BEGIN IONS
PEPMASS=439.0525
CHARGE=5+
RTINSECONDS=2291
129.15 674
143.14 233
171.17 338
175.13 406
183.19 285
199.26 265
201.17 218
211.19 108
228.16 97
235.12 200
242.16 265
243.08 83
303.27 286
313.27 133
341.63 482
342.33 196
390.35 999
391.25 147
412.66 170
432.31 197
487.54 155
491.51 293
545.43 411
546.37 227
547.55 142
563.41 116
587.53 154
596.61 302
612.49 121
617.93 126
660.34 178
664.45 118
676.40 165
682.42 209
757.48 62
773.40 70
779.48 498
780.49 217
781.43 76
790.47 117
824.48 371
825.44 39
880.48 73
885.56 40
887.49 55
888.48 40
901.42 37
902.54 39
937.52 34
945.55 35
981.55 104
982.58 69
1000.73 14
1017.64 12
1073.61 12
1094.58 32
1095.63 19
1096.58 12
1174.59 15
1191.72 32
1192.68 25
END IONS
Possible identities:
  LGAVGGNGFKVPLTTPHLEKR [almost certain]
Modifications: none
Chemical formula: C99H163N29O27
Monoisotopic mass: 2190.2273 Da
Precursor error: -0.5 ppm
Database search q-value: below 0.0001
Protein: Elongator complex protein 1 (Elp1, Q7TT37)
Species: Mus musculus
Interpreted peaks: y1 (175.13); y2 (303.27); y3 (432.31); y4 (545.43); y5 (682.42); y5^2 (341.63); y6 (779.48); y6^2 (390.35); y8 (981.55); y8^2 (491.51); y9 (1094.58); y10 (1191.72); y10^2 (596.61); y17^3 (617.93); b2 (171.17); b3 (242.16); b6^2 (228.16); b9 (773.40); b10 (901.42); b11 (1000.73); y5-18 (664.45); a2 (143.14); a4 (313.27); y10-18^2 or b18^3 (587.53); y6 isotope (780.49); y9 isotope (1095.63); y10 isotope (1192.68)

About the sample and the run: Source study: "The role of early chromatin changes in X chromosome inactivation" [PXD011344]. The biological source of the sample is Mus musculus. The sample: strain: TX1072 female embryonic stem cell line or derived clone; material: embryonic stem cell nuclear extract; extract: anti-FLAG immunoprecipitation, on-bead digest. Proteolytic enzyme: trypsin. Spectra were acquired by HCD fragmentation; the instrument was Orbitrap Fusion. Expect fragment mass errors of up to 0.5 m/z.